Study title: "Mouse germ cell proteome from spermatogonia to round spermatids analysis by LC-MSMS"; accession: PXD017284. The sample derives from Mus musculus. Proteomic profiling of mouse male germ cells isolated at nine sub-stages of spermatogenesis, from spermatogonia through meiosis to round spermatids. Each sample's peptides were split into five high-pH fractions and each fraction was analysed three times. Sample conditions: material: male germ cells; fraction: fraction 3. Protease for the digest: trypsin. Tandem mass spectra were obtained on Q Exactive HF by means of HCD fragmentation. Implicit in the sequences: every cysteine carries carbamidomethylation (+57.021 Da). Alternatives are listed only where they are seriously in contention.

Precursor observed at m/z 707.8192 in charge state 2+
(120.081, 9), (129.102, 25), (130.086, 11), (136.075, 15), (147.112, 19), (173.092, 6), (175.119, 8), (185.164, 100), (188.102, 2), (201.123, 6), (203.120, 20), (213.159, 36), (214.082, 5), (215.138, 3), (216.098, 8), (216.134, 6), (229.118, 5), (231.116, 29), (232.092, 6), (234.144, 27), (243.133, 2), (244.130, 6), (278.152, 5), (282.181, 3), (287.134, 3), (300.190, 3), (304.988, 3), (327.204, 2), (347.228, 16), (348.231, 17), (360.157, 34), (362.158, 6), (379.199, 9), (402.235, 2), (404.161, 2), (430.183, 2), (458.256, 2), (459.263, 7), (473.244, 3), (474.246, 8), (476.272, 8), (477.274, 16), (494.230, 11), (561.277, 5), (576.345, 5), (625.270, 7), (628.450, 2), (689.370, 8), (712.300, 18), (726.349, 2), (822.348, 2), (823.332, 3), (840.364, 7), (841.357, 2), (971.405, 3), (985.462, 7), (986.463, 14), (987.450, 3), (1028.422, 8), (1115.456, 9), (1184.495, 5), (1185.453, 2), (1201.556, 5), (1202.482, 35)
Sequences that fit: {"VISSGMQSMDTMK": "99%"}
Mods: none | Formula: C56H99N15O21S3 | Calculated monoisotopic mass: 1413.6302 Da | Bonds covered: 11 of 12 | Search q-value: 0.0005 | Species: Mus musculus | Neutral mass: 1413.624 Da | Termini: one end was not made by the enzyme | Order not shown by the fragments: V1-I2
Identified fragments: 129.102 = y(1)-H2O | 130.086 = y(1)-NH3 | 147.112 = y(1) | 185.164 = a(2) | 188.102 = int(QS-CO) | 201.123 = int(IS) | 213.159 = b(2) | 214.082 = int(SSG-H2O) | 216.098 = int(QS) | 232.092 = int(SSG) | 278.152 = y(2) | 282.181 = b(3)-H2O | 300.190 = b(3) | 379.199 = y(3) | 404.161 = int(SGMQ) | 494.230 = y(4) | 625.270 = y(5) | 712.300 = y(6) | 822.348 = y(7)-H2O | 823.332 = y(7)-NH3 | 840.364 = y(7) | 971.405 = y(8) | 1028.422 = y(9) | 1115.456 = y(10) | 1184.495 = y(11)-H2O | 1185.453 = y(11)-NH3 | 1202.482 = y(11)